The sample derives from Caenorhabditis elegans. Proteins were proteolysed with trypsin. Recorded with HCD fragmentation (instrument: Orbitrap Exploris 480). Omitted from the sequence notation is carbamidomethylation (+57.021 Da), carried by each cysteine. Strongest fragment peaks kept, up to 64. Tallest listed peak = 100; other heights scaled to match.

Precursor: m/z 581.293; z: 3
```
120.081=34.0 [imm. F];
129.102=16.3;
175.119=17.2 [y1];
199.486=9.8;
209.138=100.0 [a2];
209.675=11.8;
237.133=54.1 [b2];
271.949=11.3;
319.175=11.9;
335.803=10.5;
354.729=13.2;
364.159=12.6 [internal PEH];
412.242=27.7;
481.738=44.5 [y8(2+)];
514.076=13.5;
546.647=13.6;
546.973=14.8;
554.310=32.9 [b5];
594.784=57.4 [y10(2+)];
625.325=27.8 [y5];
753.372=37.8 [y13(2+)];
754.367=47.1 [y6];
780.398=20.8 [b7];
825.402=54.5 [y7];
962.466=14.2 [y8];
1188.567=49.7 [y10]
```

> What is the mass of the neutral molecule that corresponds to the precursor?
Multiplying (m/z − 1.00728) by 3 gives a neutral mass of 1740.857 Da.

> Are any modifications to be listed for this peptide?
Nope.

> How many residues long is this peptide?
Its length is 15 residues.

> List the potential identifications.
HVFGIPEHAESYSLR
Reliability: 0.99